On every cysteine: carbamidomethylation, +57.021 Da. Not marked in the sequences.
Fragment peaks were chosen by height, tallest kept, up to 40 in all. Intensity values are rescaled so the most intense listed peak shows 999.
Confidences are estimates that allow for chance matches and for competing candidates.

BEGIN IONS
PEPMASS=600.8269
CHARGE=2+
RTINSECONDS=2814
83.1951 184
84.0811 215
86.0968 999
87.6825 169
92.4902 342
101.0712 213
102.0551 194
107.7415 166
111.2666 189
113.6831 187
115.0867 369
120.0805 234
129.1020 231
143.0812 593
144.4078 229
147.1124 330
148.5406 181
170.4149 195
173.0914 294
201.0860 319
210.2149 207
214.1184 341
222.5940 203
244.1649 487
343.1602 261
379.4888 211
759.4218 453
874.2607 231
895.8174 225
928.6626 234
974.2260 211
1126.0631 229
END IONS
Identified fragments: 147.1124 [y1 +K] | 244.1649 [y2 +P] | 759.4218 [y7] | 143.0812 [b2 +AA] | 214.1184 [b3 +A] | 343.1602 [b4 +E] | 129.1020 [y1-H2O] | 115.0867 [a2] | 173.0914 [int. AE-CO] | 201.0860 [int. AE] | 84.0811 [Imm-K-NH3] | 86.0968 [Imm-L/I] | 102.0551 [Imm-E]
Matches:
#1 AAAEVIDSTVPK - 99%
PTMs: none
Chemical formula: C52H89N13O19
Error: -0.4 ppm
Bond coverage: 6 of 11
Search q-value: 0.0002

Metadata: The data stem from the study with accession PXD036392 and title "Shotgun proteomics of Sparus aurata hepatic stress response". Source organism: Sparus aurata. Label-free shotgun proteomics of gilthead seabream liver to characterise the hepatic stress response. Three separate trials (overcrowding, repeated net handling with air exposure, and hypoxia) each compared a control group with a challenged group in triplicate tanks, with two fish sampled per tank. Sample conditions: material: liver; trial: net handling; time: 45 days. The sample was digested using trypsin. What were the spectra measured on? Q Exactive.